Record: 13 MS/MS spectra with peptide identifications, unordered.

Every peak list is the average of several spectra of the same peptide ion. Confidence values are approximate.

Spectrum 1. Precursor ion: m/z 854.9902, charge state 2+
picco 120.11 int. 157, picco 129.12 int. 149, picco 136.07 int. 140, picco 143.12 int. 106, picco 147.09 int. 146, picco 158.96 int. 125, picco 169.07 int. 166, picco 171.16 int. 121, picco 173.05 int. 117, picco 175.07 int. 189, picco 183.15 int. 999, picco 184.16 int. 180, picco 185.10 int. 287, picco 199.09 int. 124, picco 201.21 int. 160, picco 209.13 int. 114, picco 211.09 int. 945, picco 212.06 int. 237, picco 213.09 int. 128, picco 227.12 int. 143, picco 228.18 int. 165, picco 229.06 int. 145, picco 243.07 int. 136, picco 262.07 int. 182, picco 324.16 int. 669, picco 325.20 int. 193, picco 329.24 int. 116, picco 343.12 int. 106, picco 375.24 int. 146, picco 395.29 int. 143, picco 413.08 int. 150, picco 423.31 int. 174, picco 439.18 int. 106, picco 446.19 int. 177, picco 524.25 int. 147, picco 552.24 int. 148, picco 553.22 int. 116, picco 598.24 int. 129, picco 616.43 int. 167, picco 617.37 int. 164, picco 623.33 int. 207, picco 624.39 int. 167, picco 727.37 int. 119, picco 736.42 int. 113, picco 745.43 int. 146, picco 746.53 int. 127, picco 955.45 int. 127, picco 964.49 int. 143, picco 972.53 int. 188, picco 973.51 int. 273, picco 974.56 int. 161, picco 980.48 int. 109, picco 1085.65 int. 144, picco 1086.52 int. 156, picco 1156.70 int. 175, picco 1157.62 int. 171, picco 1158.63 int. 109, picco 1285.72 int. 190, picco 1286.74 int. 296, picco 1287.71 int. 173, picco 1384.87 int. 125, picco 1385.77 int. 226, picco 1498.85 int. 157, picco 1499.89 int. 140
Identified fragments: 147.09: y1+, 262.07: y2+, 375.24: y3+, 446.19: y4+, 616.43: y6+, 745.43: y7+, 973.51: y9+, 1086.52: y10+, 1157.62: y11+, 1286.74: y12+, 1385.77: y13+, 1498.85: y14+, 211.09: b2+, 324.16: b3+, 423.31: b4+, 552.24: b5+, 623.33: b6+, 736.42: b7+, 964.49: b9+, 129.12: y1-H2O+, 727.37: y7-H2O+, 955.45: y9-H2O+, 183.15: a2+, 395.29: a4+, 524.25: a5+, 974.56: y9+ isotope, 1158.63: y11+ isotope, 1287.71: y12+ isotope, 1499.89: y14+ isotope
ID: PILVEAIN[Deamidated]IEGLALDK
Certainty: high
Close rivals: none
Explained intensity: 57%
Backbone bonds with an ion: 12 of 15

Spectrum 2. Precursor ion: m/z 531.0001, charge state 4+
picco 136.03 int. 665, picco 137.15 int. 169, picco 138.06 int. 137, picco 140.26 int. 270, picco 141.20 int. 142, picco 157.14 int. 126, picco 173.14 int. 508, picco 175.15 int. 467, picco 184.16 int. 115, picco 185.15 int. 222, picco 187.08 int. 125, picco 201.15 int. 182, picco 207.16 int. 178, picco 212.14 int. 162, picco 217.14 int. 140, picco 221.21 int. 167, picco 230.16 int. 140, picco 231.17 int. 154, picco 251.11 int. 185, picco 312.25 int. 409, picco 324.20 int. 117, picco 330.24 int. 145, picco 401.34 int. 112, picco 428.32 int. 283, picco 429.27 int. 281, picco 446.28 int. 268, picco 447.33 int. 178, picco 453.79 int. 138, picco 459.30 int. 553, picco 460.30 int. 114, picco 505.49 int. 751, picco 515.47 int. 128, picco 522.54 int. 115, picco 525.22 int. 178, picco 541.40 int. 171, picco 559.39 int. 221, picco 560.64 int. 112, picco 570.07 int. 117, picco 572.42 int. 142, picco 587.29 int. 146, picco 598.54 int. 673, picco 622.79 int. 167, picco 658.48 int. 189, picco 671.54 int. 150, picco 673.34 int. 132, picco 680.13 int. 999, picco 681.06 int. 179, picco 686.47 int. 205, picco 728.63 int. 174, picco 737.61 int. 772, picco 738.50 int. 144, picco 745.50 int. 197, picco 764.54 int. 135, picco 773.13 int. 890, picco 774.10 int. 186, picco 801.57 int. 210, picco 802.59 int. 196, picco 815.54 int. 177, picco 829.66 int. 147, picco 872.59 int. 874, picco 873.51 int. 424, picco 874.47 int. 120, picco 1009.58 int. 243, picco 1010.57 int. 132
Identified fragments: 175.15: y1+, 312.25: y2+, 459.30: y3+, 572.42: y4+, 686.47: y5+, 815.54: y6+, 872.59: y7+, 1009.58: y8+, 505.49: y8++, 570.07: y9++, 598.54: y10++, 680.13: y11++, 737.61: y12++, 773.13: y13++, 829.66: y14++, 230.16: b2+, 212.14: b2-H2O+, 446.28: b4-H2O+, 559.39: b5-H2O+, 136.03: immonium Y, 460.30: y3+ isotope, 873.51: y7+ isotope, 1010.57: y8+ isotope
ID: QTFSLADYGEHGENLFHR
Certainty: high
Close rivals: none
Explained intensity: 57%
Backbone bonds with an ion: 15 of 17

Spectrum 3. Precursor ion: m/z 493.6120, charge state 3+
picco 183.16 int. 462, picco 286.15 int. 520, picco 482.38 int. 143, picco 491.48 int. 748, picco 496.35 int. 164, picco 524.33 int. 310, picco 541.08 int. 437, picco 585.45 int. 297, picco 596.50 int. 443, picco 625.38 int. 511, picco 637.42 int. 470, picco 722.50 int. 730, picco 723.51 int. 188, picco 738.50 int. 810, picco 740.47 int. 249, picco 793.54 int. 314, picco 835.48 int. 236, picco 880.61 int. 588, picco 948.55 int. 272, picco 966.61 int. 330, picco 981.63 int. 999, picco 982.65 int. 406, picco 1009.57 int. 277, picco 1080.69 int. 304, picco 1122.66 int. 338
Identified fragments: 585.45: y5+, 722.50: y6+, 793.54: y7+, 880.61: y8+, 981.63: y9+, 491.48: y9++, 1080.69: y10+, 541.08: y10++, 1009.57: b10+, 1122.66: b11+, 482.38: y9-H2O++, 496.35: b10-H2O++, 723.51: y6+ isotope, 982.65: y9+ isotope
ID: LGVEVTSAHDLLPK
Certainty: high
Close rivals: none
Explained intensity: 56%
Backbone bonds with an ion: 8 of 13

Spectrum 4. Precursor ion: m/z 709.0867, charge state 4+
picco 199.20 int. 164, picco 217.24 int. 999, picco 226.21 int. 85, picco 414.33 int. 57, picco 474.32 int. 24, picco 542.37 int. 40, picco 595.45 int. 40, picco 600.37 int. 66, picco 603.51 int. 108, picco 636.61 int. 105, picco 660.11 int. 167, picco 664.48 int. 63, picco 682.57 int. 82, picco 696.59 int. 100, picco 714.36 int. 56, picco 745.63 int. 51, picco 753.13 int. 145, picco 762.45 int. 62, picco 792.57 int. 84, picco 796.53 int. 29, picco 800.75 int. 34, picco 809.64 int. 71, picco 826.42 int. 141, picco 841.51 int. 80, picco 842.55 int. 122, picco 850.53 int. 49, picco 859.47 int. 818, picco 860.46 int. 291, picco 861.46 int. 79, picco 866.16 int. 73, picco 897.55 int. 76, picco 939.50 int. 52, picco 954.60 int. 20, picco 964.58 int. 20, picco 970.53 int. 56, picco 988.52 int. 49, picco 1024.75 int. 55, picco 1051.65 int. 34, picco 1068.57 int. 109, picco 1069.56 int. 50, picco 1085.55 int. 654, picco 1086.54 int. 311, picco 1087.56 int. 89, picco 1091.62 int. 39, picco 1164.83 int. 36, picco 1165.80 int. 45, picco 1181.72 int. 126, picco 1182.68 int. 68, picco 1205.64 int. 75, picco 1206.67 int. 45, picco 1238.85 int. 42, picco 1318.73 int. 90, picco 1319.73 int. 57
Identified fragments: 762.45: y7+, 859.47: y8+, 988.52: y9+, 1085.55: y10+, 636.61: y11++, 1024.75: y17++, 1181.72: y20++, 1238.85: y21++, 826.42: y21+++, 841.51: y8-H2O+, 970.53: y9-H2O+, 1068.57: y10-NH3+, 217.24: a2+, 860.46: y8+ isotope, 1069.56: y10-NH3+ isotope, 1086.54: y10+ isotope
ID: MLLNEGQIHLFEHWPEPGVDDDNK
Certainty: fairly high
Close rivals: none
Explained intensity: 61%
Backbone bonds with an ion: 8 of 23

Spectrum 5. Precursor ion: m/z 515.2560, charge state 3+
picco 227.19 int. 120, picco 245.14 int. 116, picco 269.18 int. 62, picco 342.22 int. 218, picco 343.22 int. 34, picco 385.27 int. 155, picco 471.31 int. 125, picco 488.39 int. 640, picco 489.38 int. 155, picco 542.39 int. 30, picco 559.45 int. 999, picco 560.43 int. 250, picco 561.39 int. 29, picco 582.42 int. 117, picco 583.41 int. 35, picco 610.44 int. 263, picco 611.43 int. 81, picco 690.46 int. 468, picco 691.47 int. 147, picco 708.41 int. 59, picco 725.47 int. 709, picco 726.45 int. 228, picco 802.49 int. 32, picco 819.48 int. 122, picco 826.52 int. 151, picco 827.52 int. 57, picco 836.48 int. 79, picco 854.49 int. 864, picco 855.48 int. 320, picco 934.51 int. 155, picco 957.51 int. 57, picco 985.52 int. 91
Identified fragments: 488.39: y4+, 559.45: y5+, 690.46: y6+, 819.48: y7+, 934.51: y8+, 610.44: b6+, 725.47: b7+, 854.49: b8+, 985.52: b9+, 471.31: y4-NH3+, 542.39: y5-NH3+, 802.49: y7-NH3+, 708.41: b7-NH3+, 836.48: b8-H2O+, 582.42: a6+, 826.52: a8+, 957.51: a9+, 489.38: y4+ isotope, 560.43: y5+ isotope, 611.43: b6+ isotope, 691.47: y6+ isotope, 726.45: b7+ isotope, 855.48: b8+ isotope
ID: RAGVPEDEMAALER
Certainty: fairly high
Close rivals: none
Explained intensity: 88%
Backbone bonds with an ion: 5 of 13

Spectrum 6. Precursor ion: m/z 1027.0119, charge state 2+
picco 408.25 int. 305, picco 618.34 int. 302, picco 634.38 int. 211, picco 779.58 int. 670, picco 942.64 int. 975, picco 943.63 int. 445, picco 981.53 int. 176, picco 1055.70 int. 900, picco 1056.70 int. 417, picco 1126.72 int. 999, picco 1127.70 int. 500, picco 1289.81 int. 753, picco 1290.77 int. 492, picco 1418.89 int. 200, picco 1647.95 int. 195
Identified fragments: 779.58: y7+, 942.64: y8+, 1055.70: y9+, 1126.72: y10+, 1289.81: y11+, 1418.89: y12+, 1647.95: y14+, 618.34: b5-NH3+, 981.53: b8-NH3+, 943.63: y8+ isotope, 1056.70: y9+ isotope, 1127.70: y10+ isotope, 1290.77: y11+ isotope
ID: LYEDNEYALYTVTLFAK
Certainty: fairly high
Close rivals: none
Explained intensity: 93%
Backbone bonds with an ion: 7 of 16

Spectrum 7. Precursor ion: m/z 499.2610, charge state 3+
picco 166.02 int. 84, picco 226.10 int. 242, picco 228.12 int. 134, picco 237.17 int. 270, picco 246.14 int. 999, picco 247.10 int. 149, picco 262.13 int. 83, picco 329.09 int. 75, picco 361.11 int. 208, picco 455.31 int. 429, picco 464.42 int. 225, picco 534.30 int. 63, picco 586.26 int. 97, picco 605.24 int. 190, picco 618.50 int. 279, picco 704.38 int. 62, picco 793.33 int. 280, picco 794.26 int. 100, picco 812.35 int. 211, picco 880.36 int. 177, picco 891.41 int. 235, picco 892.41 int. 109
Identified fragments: 246.14: y2+, 361.11: y3+, 891.41: y8+, 605.24: b5+, 704.38: b6+, 228.12: y2-H2O+, 618.50: y11-H2O++, 455.31: y12-H2O+++, 226.10: b2-NH3+, 892.41: y8+ isotope
ID: NKQPHVSIC[Carbamidomethyl]ADVK
Certainty: fairly high
Close rivals: none
Explained intensity: 61%
Backbone bonds with an ion: 4 of 12

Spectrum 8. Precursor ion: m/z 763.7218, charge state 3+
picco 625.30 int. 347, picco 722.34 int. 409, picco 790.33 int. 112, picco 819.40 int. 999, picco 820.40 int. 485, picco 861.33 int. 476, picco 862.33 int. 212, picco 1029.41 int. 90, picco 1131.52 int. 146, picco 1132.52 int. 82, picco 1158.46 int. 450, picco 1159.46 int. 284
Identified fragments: 625.30: y7+, 722.34: y8+, 819.40: y9+, 1131.52: y12+, 790.33: b8+, 861.33: b9+, 1029.41: b11+, 1158.46: b12+, 820.40: y9+ isotope, 862.33: b9+ isotope, 1132.52: y12+ isotope, 1159.46: b12+ isotope
ID: PPENPSPAAPAEPSQPPPPAAAAK
Certainty: fairly high
Close rivals: none
Explained intensity: 100%
Backbone bonds with an ion: 7 of 23

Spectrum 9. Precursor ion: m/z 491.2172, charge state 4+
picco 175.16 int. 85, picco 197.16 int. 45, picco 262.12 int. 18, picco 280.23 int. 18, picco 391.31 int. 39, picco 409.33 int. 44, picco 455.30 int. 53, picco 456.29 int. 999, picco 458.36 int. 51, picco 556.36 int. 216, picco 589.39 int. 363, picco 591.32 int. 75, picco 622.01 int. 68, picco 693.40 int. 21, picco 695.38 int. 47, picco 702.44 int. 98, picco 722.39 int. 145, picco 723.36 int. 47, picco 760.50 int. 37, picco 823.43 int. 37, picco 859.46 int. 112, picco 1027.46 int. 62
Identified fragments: 722.39: y6+, 859.46: y7+, 456.29: b4+, 702.44: b6+, 589.39: y5-H2O+, 622.01: y12-H2O++, 695.38: y13-H2O++, 723.36: y6+ isotope
ID: PRSDVFGEGASHDDEESK
Certainty: fairly high
Close rivals: none
Explained intensity: 70%
Backbone bonds with an ion: 4 of 17

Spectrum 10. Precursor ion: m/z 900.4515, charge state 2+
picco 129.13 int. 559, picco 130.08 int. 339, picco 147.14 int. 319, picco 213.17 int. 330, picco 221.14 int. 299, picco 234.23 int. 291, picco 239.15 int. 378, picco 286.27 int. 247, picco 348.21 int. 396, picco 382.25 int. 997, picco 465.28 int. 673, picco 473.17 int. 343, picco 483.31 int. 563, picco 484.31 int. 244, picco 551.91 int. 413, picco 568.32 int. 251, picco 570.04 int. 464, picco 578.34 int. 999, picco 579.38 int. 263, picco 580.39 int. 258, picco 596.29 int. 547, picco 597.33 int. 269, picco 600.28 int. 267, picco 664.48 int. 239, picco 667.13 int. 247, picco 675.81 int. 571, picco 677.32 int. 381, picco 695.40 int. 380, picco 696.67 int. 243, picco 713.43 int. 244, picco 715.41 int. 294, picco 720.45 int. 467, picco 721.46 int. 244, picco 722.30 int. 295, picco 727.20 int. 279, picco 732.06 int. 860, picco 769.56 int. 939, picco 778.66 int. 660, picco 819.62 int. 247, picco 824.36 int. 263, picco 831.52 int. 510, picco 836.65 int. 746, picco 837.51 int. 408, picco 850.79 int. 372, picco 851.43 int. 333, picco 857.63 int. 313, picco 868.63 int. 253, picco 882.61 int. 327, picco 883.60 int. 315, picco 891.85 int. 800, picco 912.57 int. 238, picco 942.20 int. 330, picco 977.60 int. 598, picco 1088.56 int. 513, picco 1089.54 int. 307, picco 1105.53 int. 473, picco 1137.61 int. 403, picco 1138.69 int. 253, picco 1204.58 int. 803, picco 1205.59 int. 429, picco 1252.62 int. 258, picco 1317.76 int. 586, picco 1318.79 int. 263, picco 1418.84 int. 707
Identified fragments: 147.14: y1+, 234.23: y2+, 348.21: y3+, 720.45: y7+, 977.60: y9+, 1105.53: y10+, 1204.58: y11+, 1317.76: y12+, 1418.84: y13+, 778.66: y14++, 382.25: b3+, 483.31: b4+, 596.29: b5+, 695.40: b6+, 1137.61: b10+, 727.20: b13++, 129.13: y1-H2O+, 465.28: b4-H2O+, 578.34: b5-H2O+, 568.32: a5+, 891.85: p-H2O++, 484.31: b4+ isotope, 579.38: b5-H2O+ isotope, 597.33: b5+ isotope, 721.46: y7+ isotope, 1138.69: b10+ isotope, 1205.59: y11+ isotope, 1318.79: y12+ isotope
ID: MLHTIVQEQGSLDNSK
Certainty: high
Close rivals: none
Explained intensity: 51%
Backbone bonds with an ion: 11 of 15

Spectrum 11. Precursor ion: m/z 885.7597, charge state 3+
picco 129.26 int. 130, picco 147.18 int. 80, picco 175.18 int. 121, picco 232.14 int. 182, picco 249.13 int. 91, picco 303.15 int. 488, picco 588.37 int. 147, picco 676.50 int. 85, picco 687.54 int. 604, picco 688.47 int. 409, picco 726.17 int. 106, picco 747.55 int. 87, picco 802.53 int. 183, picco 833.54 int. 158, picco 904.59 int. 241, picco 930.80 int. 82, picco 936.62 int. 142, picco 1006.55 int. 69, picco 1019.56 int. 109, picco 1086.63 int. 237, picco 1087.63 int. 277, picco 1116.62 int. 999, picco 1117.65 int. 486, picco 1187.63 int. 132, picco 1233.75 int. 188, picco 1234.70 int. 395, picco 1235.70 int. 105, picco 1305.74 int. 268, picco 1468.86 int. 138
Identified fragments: 175.18: y1+, 588.37: y6+, 833.54: y9+, 904.59: y10+, 1019.56: y11+, 1116.62: y12+, 1187.63: y13+, 936.62: b9+, 1468.86: b14+, 1006.55: b10-NH3+, 726.17: b14-H2O++, 1117.65: y12+ isotope
ID: PHTSTADLLSWSATAPDASASPAASSR
Certainty: fairly high
Close rivals: none
Explained intensity: 42%
Backbone bonds with an ion: 8 of 26

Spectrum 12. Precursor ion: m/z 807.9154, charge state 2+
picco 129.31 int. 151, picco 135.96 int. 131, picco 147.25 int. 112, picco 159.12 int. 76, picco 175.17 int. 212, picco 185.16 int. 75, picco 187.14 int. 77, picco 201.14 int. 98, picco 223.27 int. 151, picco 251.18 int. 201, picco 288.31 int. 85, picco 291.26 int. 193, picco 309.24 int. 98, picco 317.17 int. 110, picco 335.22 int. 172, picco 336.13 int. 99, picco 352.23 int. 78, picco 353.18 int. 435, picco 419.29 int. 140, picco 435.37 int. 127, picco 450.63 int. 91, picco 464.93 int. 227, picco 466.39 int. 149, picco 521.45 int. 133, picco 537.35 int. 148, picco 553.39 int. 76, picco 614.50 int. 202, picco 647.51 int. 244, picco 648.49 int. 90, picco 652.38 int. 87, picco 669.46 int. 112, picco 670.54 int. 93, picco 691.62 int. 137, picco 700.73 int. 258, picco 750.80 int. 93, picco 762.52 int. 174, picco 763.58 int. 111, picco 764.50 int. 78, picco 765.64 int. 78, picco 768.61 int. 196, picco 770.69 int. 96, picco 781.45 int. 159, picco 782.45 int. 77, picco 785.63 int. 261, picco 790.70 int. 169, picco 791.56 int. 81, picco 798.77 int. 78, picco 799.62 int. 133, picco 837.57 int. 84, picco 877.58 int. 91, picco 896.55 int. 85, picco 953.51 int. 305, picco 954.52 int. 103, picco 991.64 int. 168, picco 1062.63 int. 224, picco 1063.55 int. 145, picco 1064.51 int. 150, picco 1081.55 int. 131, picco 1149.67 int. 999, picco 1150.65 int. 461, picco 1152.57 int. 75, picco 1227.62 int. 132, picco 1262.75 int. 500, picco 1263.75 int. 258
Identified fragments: 175.17: y1+, 288.31: y2+, 435.37: y3+, 647.51: y5+, 762.52: y6+, 877.58: y7+, 991.64: y8+, 1062.63: y9+, 1149.67: y10+, 1262.75: y11+, 700.73: y12++, 353.18: b3+, 466.39: b4+, 553.39: b5+, 1081.55: b10+, 335.22: b3-H2O+, 1064.51: b10-NH3+, 1152.57: a11+, 648.49: y5+ isotope, 763.58: y6+ isotope, 1150.65: y10+ isotope, 1263.75: y11+ isotope
ID: NTHLSANDDLVFLR
Certainty: high
Close rivals: none
Explained intensity: 49%
Backbone bonds with an ion: 12 of 13

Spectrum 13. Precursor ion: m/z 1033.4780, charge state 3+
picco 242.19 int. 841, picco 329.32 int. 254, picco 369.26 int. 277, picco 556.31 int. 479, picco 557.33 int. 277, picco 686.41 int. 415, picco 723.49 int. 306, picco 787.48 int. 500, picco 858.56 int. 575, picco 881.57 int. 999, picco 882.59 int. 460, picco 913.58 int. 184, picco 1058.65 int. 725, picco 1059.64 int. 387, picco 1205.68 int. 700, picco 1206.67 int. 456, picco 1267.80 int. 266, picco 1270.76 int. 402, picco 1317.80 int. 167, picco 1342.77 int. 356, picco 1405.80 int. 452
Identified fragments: 686.41: y5+, 787.48: y6+, 858.56: y7+, 1058.65: y9+, 1205.68: y10+, 1405.80: y12+, 242.19: b2+, 1317.80: y11-NH3+, 556.31: b5-NH3+ or y14-H2O+++, 1059.64: y9+ isotope, 1206.67: y10+ isotope
ID: QLMEAADVDGNGTIDYAEFISATM[Oxidation]HLNR
Certainty: fairly high
Close rivals: none
Explained intensity: 60%
Backbone bonds with an ion: 7 of 27

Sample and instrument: The sample material stems from Zea mays. Fragmentation = HCD. Fragment tolerance: 0.5 m/z.